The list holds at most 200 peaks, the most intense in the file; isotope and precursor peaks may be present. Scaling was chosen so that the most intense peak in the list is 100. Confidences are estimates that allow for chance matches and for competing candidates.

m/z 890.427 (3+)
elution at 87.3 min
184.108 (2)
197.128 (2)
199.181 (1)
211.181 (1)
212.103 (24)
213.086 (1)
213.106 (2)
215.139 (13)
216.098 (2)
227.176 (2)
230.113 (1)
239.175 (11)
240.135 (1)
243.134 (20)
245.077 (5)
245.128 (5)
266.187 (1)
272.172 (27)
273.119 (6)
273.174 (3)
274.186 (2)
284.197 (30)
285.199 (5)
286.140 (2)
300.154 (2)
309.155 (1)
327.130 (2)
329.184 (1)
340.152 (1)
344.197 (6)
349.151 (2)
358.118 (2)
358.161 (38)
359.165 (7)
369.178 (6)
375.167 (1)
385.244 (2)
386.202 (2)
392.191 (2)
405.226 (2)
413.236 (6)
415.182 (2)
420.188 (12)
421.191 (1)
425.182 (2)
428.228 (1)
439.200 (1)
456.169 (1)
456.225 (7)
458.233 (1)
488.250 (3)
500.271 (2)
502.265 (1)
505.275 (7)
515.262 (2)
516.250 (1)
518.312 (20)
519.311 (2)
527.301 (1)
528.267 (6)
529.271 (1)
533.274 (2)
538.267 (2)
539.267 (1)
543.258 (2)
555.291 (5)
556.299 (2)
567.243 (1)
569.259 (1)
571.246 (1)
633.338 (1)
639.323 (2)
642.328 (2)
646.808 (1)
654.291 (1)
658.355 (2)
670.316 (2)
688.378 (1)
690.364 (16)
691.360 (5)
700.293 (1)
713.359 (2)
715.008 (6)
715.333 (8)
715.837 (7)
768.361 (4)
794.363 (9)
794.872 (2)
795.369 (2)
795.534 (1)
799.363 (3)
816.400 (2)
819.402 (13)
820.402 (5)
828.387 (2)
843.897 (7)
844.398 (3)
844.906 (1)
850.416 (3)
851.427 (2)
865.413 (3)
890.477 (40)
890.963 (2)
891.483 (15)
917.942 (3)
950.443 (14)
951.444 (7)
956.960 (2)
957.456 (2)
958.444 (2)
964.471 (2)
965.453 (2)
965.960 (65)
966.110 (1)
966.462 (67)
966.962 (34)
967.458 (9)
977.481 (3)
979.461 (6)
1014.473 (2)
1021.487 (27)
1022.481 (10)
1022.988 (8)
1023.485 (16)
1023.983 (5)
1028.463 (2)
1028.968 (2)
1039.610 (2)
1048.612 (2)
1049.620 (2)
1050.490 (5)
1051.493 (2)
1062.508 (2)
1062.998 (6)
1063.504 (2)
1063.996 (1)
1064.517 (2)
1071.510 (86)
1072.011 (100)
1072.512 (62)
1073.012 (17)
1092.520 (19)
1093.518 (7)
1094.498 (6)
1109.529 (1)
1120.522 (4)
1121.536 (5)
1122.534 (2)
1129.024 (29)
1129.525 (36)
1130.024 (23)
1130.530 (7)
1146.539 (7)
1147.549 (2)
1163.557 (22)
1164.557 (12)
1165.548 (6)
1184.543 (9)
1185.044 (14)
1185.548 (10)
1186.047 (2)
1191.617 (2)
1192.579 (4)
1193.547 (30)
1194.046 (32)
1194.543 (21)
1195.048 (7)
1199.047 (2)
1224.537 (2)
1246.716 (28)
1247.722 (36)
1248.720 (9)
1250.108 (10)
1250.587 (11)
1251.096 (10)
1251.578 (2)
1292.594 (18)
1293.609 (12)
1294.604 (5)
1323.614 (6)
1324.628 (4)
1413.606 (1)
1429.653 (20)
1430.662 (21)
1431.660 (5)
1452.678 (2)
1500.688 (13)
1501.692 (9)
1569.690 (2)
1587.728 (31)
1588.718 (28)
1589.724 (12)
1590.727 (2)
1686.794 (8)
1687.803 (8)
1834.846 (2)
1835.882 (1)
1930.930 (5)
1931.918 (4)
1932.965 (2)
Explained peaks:
1072.011 → y(20)++ isotope
1071.510 → y(20)++
966.462 → y(18)++ isotope
965.960 → y(18)++
1072.512 → y(20)++ 2nd isotope
358.161 → IED internal
1129.525 → y(21)++ isotope
966.962 → y(18)++ 2nd isotope
1194.046 → y(22)++ isotope
1587.728 → y(15)+
284.197 → b(3)+
1193.547 → y(22)++
1129.024 → y(21)++
1588.718 → y(15)+ isotope
1021.487 → y(9)+
212.103 → PN internal
1130.024 → y(21)++ 2nd isotope
1163.557 → y(11)+
1194.543 → y(22)++ 2nd isotope
1430.662 → y(13)+ isotope
518.312 → y(4)+
1429.653 → y(13)+
243.134 → IE internal
1092.520 → y(10)+
1292.594 → y(12)+
1073.012 → y(20)++ 3rd isotope
690.364 → y(6)+
1185.044 → y(22)-NH3++
950.443 → y(8)+
215.139 → IE-CO internal
1500.688 → y(14)+
819.402 → y(7)+
1589.724 → y(15)+ 2nd isotope
1164.557 → y(11)+ isotope
1185.548 → y(22)-NH3++ isotope
967.458 → y(18)++ 3rd isotope
1501.692 → y(14)+ isotope
794.363 → y(15)++
1184.543 → y(22)-H2O++
1686.794 → y(16)+
1687.803 → y(16)+ isotope
1130.530 → y(21)++ 3rd isotope
456.225 → PNPF internal
843.897 → y(16)++
1093.518 → y(10)+ isotope
1146.539 → y(11)-NH3+
359.165 → IED internal isotope
1195.048 → y(22)++ 3rd isotope
951.444 → y(8)+ isotope
528.267 → b(5)+
344.197 → PFV internal
1062.998 → y(20)-NH3++
413.236 → b(4)+
285.199 → b(3)+ isotope
245.128 → PF internal
245.077 → ED internal
555.291 → PNPFV internal
820.402 → y(7)+ isotope
1930.930 → y(18)+
1431.660 → y(13)+ 2nd isotope
1120.522 → y(21)-NH3++
1931.918 → y(18)+ isotope
844.398 → y(16)++ isotope
385.244 → a(4)+
1063.504 → y(20)-NH3++ isotope
957.456 → y(18)-H2O++ isotope
794.872 → y(15)++ isotope
184.108 → PN-CO internal
500.271 → a(5)+
956.960 → y(18)-H2O++
415.182 → EGDI internal
1147.549 → y(11)-NH3+ isotope
519.311 → y(4)+ isotope
286.140 → GDI internal
642.328 → PNPFVS internal
213.106 → PN internal isotope
556.299 → PNPFV internal isotope
1062.508 → y(20)-H2O++
405.226 → y(3)+
639.323 → PFVSAH internal
1186.047 → y(22)-NH3++ 2nd isotope
795.369 → y(15)++ 2nd isotope
1590.727 → y(15)+ 3rd isotope
327.130 → DPN internal
816.400 → b(16)-NH3++
274.186 → y(2)+
1014.473 → y(19)-NH3++
227.176 → II internal
213.086 → DP internal
502.265 → PFVSA internal
199.181 → II-CO internal
844.906 → y(16)++ 2nd isotope
1063.996 → y(20)-NH3++ 2nd isotope
633.338 → y(5)+
266.187 → b(3)-H2O+
529.271 → b(5)+ isotope
340.152 → IED-H2O internal
646.808 → y(12)++
309.155 → PNP internal
Hits:
1. GIIEDPNPFVSAHEAAAMEGDIMVR (prob. 0.99)
Modified residues: none
Formula: C115H181N31O38S2
Calculated monoisotopic mass: 2668.2625 Da
Share of listed intensity explained: 73%
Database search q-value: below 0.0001
Protein's organism: Paracoccus denitrificans
Order not shown by the fragments: G1-I3, P6-N7, P8-F9, V24-R25
Likely interfering peptide: FSNALPTPPVALIADPR [z=2] - y(2)+ 272.172, b(3)+ 349.151, b(4)+ 420.188, y(4)+ 458.233, b(5)+ 533.274, y(10)+ 1048.612, y(12)+ 1246.716

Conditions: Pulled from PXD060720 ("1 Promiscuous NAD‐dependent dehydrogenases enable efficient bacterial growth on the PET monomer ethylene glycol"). Species sampled: Paracoccus denitrificans SD1. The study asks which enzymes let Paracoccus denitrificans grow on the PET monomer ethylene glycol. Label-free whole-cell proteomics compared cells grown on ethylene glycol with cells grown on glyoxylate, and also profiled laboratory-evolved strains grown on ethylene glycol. Experimental condition: material: cells. Digestion protease: trypsin. These are HCD spectra acquired on Orbitrap Exploris 480.